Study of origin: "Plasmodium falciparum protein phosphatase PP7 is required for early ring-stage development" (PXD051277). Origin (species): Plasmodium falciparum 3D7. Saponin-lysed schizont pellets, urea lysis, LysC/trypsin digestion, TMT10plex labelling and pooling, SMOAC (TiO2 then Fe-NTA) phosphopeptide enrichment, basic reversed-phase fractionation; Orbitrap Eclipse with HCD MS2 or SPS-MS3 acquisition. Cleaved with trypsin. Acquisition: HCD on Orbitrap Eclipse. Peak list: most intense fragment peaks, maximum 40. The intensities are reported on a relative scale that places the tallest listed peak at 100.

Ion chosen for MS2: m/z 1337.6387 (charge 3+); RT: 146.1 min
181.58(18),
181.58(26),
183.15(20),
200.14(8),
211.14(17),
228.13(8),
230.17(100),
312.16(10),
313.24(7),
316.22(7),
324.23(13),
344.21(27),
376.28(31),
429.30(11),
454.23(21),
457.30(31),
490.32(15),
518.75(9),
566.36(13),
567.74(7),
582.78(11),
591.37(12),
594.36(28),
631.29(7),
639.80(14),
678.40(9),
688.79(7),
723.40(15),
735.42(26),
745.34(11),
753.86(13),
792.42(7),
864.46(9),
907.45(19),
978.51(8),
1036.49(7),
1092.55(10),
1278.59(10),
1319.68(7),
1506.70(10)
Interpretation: [+229.1629]-NLHES[+79.9663]DEQNIDILT[+79.9663]DEPILLNLNNEGSTNK[+229.1629], secure, 99%
Mods: a TMT 6/10/11-plex tag on the N-terminus, phosphorylation on S5, phosphorylation on T14 and a TMT 6/10/11-plex tag on K30
Calculated monoisotopic mass: 4009.8965 Da
Bonds covered: 15 of 29
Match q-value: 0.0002
Source protein: Uncharacterized protein (PF3D7_1238500, Q8I538)
Protein's organism: Plasmodium falciparum
Neutral mass: 4009.894 Da
Residues the ladder does not order: S5-E7, Q8-N9, I10-L20, N21-L22
Annotated peaks: 376.28 -> y1; 490.32 -> y2; 591.37 -> y3; 678.40 -> y4; 735.42 -> y5; 864.46 -> y6; 978.51 -> y7; 1092.55 -> y8; 1319.68 -> y10; 344.21 -> b1; 457.30 -> b2; 594.36 -> b3; 723.40 -> b4; 567.74 -> b7^2; 688.79 -> b9^2; 792.42 -> b5-H3PO4; 907.45 -> b6-H3PO4; 454.23 -> b6-H3PO4^2; 1036.49 -> b7-H3PO4; 518.75 -> b7-H3PO4^2; 582.78 -> b8-H3PO4^2; 1278.59 -> b9-H3PO4; 639.80 -> b9-H3PO4^2; 1506.70 -> b11-H3PO4; 753.86 -> b11-H3PO4^2; 316.22 -> a1; 429.30 -> a2; 566.36 -> a3; 183.15 -> internal PI-CO; 200.14 -> internal NI-CO; 211.14 -> internal PI; 228.13 -> internal NI; 324.23 -> internal PIL; 230.17 -> cleaved tag